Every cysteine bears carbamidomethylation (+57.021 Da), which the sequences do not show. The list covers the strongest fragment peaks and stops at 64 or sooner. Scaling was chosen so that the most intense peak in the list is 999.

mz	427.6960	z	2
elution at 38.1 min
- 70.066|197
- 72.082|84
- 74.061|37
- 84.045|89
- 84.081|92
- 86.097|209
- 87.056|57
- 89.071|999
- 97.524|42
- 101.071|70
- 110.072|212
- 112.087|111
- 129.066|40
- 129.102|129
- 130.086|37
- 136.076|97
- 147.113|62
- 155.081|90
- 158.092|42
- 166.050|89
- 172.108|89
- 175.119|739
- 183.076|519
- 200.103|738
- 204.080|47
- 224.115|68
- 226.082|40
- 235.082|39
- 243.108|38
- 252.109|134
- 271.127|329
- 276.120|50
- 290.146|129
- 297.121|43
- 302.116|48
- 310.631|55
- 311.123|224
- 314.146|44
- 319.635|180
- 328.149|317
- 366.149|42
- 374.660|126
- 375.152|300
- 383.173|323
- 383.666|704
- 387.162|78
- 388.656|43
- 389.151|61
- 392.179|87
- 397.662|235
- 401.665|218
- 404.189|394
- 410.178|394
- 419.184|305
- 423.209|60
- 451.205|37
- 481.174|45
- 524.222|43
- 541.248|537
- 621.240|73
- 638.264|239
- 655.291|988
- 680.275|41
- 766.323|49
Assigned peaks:
y1: 175.119
y2: 290.146
y3: 404.189
y4: 541.248
y4(2+): 271.127
y5: 655.291
y5(2+): 328.149
y6(2+): 392.179
b2: 200.103
b3: 314.146
b4: 451.205
b6: 680.275
y1-NH3: 158.092
y3-NH3: 387.162
y4-NH3: 524.222
y5-NH3: 638.264
y5-NH3(2+): 319.635
y6-NH3: 766.323
y6-H2O(2+): 383.173
y6-NH3(2+): 383.666
b2-NH3: 183.076
b3-NH3: 297.121
a2: 172.108
a4: 423.209
precursor-NH3(2+): 419.184
internal-NH-CO: 224.115
internal-QN: 243.108
internal-NH: 252.109
internal-NHN: 366.149
immonium Q-NH3: 84.045
immonium N: 87.056
immonium Q: 101.071
immonium H: 110.072
immonium R-NH3: 112.087
Plausible peptides:
1. AQNHNDR (confident)
Mods: none
Formula: C32H51N15O13
Theoretical neutral mass: 853.3791 Da
Matched intensity: 65%
Backbone bonds with an ion: 6 of 6
Neutral mass: 853.377 Da
Cleavage: one end was not made by the enzyme

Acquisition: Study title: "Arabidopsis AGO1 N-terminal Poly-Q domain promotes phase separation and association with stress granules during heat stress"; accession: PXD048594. The sample derives from Arabidopsis thaliana. Digestion enzyme: trypsin. The instrument in this experiment was Q Exactive Plus.